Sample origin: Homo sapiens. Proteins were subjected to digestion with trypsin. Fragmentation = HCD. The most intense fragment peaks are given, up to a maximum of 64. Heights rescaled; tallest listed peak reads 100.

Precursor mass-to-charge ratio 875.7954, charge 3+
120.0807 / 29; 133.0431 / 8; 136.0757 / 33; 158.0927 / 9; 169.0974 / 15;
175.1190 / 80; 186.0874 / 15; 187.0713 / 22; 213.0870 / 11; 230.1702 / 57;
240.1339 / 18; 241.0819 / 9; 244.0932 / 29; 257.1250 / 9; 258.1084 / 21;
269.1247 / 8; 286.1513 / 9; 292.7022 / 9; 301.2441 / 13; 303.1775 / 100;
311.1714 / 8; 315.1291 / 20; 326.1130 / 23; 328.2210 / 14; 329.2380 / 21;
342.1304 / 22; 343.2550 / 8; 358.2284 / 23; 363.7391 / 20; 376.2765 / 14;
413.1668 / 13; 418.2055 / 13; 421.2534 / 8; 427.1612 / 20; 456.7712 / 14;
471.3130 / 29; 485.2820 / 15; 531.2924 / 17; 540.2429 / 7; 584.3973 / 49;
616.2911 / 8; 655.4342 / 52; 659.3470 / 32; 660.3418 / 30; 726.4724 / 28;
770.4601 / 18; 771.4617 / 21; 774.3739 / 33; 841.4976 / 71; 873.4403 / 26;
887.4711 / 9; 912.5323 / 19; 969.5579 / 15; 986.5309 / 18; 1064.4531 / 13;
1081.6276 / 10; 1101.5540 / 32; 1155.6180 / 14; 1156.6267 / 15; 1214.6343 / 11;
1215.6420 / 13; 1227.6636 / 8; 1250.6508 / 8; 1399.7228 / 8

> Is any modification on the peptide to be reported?
Yes; a TMT 6/10/11-plex tag on the N-terminus.

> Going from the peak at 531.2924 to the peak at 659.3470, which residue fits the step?
The gap equals 128.0546 and corresponds to glutamine (Q), which has a residue mass of 128.0586.

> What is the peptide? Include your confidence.
(tmt)-QILAADAGADAGQLDLVDQIDQR, 0.99

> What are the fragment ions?
303.1775	y2
175.1190	y1
841.4976	b6
230.1702	tag ion
655.4342	b4
584.3973	b3
774.3739	y6
659.3470	y5
1101.5540	y9
471.3130	b2
244.0932	internal DQ
726.4724	b5
873.4403	y7
358.2284	b1
187.0713	internal AD
258.1084	internal AAD
315.1291	internal ADAG
912.5323	b7
986.5309	y8
531.2924	y4
969.5579	b8
1156.6267	b10 M+1
186.0874	internal GQ
1155.6180	b10
1215.6420	y10 M+1
418.2055	y3
1214.6343	y10
158.0927	y1-NH3
286.1513	y2-NH3
257.1250	internal AGQ
1399.7228	y12

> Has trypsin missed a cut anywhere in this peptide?
The peptide contains none.